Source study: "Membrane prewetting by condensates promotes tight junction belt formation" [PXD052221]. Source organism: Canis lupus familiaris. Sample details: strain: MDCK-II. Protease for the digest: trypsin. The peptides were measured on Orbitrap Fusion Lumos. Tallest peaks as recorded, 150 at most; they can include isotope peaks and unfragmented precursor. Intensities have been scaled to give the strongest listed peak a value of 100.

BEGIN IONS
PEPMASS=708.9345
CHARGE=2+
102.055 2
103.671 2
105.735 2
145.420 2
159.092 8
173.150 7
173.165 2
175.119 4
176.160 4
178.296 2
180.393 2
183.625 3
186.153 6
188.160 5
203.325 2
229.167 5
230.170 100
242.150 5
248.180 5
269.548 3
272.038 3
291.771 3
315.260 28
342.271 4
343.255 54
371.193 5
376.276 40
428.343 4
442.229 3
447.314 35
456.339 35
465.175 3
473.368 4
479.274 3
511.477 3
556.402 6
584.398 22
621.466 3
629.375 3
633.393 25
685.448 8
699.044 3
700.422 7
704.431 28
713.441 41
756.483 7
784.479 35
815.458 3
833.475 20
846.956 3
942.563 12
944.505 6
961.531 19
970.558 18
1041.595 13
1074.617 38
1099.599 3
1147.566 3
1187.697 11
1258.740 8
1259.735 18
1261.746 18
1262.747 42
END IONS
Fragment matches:
y1 +K(+229.16) 376.28
y2 +A 447.31
y3 +W 633.39
y4 +A 704.43
y5 +E 833.48
y6 +Q 961.53
y7 +L 1074.62
b1 +(+229.16)-I 343.26
b2 +L 456.34
b3 +Q 584.40
b4 +E 713.44
b5 +A 784.48
b6 +W 970.56
b7 +A 1041.60
y5-H2O 815.46
y6-NH3 944.51
a1 315.26
a2 428.34
a3 556.40
a4 685.45
a5 756.48
a6 942.56
parent-NH3^2+ 700.42
int. LQ 242.15
int. LQE 371.19
int. LQEA 442.23
imm. E 102.06
imm. W 159.09
intact tag 230.17
Proposed sequence: (+229.16)-ILQEAWAK(+229.16)
Certainty: 99%
PTMs: a TMT 6/10/11-plex tag on the N-terminus and a TMT 6/10/11-plex tag on K8 | Error: +0.2 ppm | Matched intensity: 76% | Cleavages seen: 7 of 7 | From protein: Translation initiation factor eIF2B subunit delta (EIF2B4, A0A8C0S5B2) | Position in protein: 368-375 | Protein's organism: Canis lupus | Measured neutral mass: 1415.854 Da | Order not fixed by the main ion series: none